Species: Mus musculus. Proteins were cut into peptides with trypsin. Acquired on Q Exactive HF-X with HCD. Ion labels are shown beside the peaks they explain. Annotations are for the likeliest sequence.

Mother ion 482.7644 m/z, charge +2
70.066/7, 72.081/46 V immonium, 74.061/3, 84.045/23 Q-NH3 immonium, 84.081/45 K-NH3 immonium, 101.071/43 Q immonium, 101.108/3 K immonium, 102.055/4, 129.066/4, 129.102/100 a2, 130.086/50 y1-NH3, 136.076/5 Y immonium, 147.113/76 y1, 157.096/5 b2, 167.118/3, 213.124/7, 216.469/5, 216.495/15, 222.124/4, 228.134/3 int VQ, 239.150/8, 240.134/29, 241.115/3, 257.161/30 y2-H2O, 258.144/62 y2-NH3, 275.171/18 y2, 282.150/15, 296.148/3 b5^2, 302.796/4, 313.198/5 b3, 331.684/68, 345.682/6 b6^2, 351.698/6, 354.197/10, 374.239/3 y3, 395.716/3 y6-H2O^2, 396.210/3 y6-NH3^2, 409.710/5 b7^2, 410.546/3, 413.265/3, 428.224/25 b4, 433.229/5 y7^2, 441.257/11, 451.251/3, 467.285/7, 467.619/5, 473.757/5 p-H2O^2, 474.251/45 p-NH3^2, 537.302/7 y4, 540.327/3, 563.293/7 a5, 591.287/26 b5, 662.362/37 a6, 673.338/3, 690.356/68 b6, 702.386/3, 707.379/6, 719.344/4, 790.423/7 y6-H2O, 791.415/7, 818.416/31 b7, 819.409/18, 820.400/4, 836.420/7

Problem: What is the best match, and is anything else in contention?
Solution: VGRDYVQK (almost certain)